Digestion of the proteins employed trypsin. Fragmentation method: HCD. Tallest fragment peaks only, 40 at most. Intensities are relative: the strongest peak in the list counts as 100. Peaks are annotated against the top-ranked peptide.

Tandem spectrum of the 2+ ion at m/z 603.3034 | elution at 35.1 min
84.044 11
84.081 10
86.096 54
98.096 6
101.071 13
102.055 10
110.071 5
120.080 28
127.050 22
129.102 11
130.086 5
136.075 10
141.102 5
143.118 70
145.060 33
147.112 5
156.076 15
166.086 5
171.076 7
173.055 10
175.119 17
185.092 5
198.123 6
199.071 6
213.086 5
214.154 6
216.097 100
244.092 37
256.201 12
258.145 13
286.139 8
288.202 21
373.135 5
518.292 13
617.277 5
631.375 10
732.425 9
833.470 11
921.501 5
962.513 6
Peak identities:
E-H2O immonium	84.044
L/I immonium	86.096
E immonium	102.055
a1	145.060
b1	173.055
y1	175.119
a2	216.097
b2	244.092
y2	288.202
b3	373.135
y4	518.292
y5	631.375
y6	732.425
y7	833.470
y8	962.513
Call: (+57.02)-DAETTLTELR (fairly confident)
Formula: C49H84N14O21 | Monoisotopic mass: 1204.5935 Da | Precursor error: -1.1 ppm | Matched intensity: 55% | Bond coverage: 8 of 9 | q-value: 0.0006